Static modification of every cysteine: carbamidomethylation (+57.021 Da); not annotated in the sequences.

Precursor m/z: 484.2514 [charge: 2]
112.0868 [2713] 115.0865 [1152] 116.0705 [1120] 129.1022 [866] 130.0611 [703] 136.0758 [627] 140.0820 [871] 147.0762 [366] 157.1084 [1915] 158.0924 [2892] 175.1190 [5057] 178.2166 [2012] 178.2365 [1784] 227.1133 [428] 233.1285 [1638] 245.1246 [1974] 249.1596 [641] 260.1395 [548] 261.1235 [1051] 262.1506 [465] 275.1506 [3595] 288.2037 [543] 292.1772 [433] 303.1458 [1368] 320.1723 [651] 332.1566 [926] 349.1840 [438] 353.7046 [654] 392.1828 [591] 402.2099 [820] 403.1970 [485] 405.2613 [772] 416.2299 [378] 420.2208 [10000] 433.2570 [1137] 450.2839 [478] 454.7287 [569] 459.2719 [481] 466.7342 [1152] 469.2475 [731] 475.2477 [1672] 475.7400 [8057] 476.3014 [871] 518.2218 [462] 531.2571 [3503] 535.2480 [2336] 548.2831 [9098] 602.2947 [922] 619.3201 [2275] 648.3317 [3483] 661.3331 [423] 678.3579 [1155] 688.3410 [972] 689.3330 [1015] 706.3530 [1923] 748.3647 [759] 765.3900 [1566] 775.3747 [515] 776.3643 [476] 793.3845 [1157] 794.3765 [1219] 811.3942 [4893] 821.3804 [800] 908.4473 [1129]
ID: RYIDASSR (0.99)
Modifications: none | Calculated monoisotopic mass: 966.4883 Da | Error: -0.0 ppm | Bond coverage: 7 of 7 | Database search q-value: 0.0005 | Stretches of unproven order: none
Peak annotations:
y1 175.1190
y2 262.1506
y3 349.1840
y4 420.2208
y5 535.2480
y6 648.3317
y7 811.3942
b2 320.1723
b3 433.2570
b4 548.2831
b5 619.3201
b6 706.3530
b7 793.3845
y1-H2O 157.1084
y1-NH3 158.0924
y2-NH3 245.1246
y3-NH3 332.1566
y4-H2O 402.2099
y4-NH3 403.1970
y5-NH3 518.2218
b2-NH3 303.1458
b3-NH3 416.2299
b4-NH3 531.2571
b5-NH3 602.2947
b6-H2O 688.3410
b7-H2O 775.3747
b7-NH3 776.3643
a2 292.1772
a3 405.2613
a6 678.3579
a7 765.3900
precursor-H2O++ 475.2477
precursor-NH3++ 475.7400
internal YID 392.1828
immonium R-NH3 112.0868
immonium Y 136.0758

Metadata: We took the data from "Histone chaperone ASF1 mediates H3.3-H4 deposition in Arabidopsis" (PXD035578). Biological source: Arabidopsis thaliana. Experimental condition: strain: Col-0; method: IP-MS, 140 min gradient, Orbitrap. The enzyme used for digestion was trypsin. Which fragmentation method? HCD.